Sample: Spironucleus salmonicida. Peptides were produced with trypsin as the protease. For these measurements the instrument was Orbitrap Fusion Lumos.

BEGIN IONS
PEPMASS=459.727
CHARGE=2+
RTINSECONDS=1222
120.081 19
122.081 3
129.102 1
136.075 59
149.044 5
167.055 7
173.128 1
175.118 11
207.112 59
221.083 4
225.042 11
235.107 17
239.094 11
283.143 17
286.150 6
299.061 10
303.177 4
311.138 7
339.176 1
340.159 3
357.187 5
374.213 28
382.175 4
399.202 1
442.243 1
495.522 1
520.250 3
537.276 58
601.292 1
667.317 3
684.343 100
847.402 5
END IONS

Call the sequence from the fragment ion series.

The neutral mass of the precursor (m/z 459.727, 2+) is 917.439 Da.

y series, C-terminal residue first, counted from water plus a proton (19.018):
y1 175.118: +156.100 = R
y2 303.177: +128.059 = Q
y3 374.213: +71.036 = A
y4 537.276: +163.063 = Y
y5 684.343: +147.067 = F
y6 847.402: +163.059 = Y
From the last y ion to the intact peptide (MH+): 71.04 = A

Here is the b series, read from the N-terminus and starting from a proton (1.007):
b2 235.107: +234.100 = tentatively A + Y, or F + S, or H + P, order unknown
b3 382.175: +147.068 = F

AYFYAQR, calculated mass 917.440 Da, is the peptide that was matched.

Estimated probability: 99%
Marked peaks:
* 684.343 = y(5)
* 136.075 = imm Y
* 207.112 = a(2)
* 537.276 = y(4)
* 374.213 = y(3)
* 120.081 = imm F
* 283.143 = YF-CO internal
* 235.107 = b(2)
* 175.118 = y(1)
* 311.138 = YF internal
* 286.150 = y(2)-NH3
* 357.187 = y(3)-NH3
* 847.402 = y(6)
* 303.177 = y(2)
* 382.175 = b(3)
* 520.250 = y(4)-NH3
* 667.317 = y(5)-NH3